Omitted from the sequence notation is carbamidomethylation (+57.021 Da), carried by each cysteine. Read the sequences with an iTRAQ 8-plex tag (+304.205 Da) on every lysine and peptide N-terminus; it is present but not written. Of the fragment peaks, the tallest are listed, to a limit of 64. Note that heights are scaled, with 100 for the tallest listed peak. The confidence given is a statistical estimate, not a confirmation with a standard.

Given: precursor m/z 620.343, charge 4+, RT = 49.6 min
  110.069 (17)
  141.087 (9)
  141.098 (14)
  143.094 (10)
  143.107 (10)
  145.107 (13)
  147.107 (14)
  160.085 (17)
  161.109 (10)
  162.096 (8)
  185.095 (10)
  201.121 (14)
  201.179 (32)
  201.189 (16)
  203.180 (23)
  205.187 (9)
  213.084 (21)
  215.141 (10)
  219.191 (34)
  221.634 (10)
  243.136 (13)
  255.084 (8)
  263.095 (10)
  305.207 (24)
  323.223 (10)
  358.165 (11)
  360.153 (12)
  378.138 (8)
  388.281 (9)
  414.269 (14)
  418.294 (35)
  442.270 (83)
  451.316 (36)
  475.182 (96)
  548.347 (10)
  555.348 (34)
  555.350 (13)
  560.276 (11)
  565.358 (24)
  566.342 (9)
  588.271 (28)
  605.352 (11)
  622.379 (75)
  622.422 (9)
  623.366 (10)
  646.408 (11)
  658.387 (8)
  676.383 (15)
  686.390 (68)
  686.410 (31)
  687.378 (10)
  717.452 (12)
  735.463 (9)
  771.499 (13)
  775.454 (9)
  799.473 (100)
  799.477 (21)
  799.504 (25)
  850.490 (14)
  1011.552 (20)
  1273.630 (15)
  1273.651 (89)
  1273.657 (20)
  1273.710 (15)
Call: HLMLPDFDLLEDIGNK
How sure: 0.99
Modifications: only the fixed ones
Calculated mass: 2477.3450 Da
Intensity explained: 39%
Bond coverage: 11 of 15
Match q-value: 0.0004
Taxon: Mus musculus
Order taken from the database: P5-D6, F7-D8, L9-E11
Annotation: 475.182 -> internal PDFD, 442.270 -> b1, 622.379 -> y3, 686.390 -> b3, 451.316 -> y1, 565.358 -> y2, 799.477 -> b4, 1011.552 -> b6, 1273.657 -> b8, 110.069 -> imm(H), 850.490 -> y5, 414.269 -> a1, 555.350 -> b2, 360.153 -> internal PDF, 717.452 -> y4-H2O, 605.352 -> y3-NH3, 735.463 -> y4

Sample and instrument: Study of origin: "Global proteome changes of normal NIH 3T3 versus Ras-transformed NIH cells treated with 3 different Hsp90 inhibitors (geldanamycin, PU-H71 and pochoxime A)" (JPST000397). The sample derives from Mus musculus. Experimental condition: material: cultured fibroblast cells; time: 24 h treatment; medium: DMEM with 10% fetal bovine serum; mixed in run: normal NIH-3T3 and Ras-transformed NIH-3T3 cells treated with vehicle (DMSO), geldanamycin, PU-H71 or pochoxime A. Digestion protease: trypsin. What were the spectra measured on? TripleTOF 5600.